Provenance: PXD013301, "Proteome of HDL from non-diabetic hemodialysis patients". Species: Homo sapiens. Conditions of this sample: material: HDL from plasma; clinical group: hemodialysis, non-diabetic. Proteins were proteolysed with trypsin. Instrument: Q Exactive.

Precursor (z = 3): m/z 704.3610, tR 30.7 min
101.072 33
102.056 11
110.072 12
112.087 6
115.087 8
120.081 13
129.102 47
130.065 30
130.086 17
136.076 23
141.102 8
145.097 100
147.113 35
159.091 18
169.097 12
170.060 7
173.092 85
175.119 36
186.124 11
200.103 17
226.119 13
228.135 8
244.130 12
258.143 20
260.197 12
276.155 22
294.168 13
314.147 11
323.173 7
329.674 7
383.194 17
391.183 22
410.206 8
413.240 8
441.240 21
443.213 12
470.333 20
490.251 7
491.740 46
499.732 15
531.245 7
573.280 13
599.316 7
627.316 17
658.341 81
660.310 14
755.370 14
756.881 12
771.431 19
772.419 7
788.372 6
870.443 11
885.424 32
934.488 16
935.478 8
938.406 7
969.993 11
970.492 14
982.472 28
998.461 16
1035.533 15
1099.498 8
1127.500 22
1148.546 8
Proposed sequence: TAAQNLYEK(+57.02)TYLPAVDEK
Chance of being right: 0.45
Also possible: TAAQNLYE(+57.02)KTYLPAVDEK (prob. 0.30)
Too few site-determining ions to place the modification firmly.
Precursor neutral mass: 2110.061 Da
Assigned peaks (first sequence):
Imm-Q 101.072
Imm-E 102.056
y1-H2O 129.102
y1-NH3 130.086
Imm-Y 136.076
PA-CO internal 141.102
a2 145.097
y1 147.113
PA internal 169.097
b2 173.092
AQ internal 200.103
b3-H2O 226.119
NL internal 228.135
b3 244.130
y2-H2O 258.143
y2 276.155
AQN internal 314.147
y6 2+ 329.674
PAVD internal 383.194
y3 391.183
y4 490.251
b6 599.316
y6 658.341
y12 2+ 756.881
y7 771.431
y14 2+ 870.443
y8 934.488
y16 2+ 969.993
y16 2+ isotope 970.492
y9 1035.533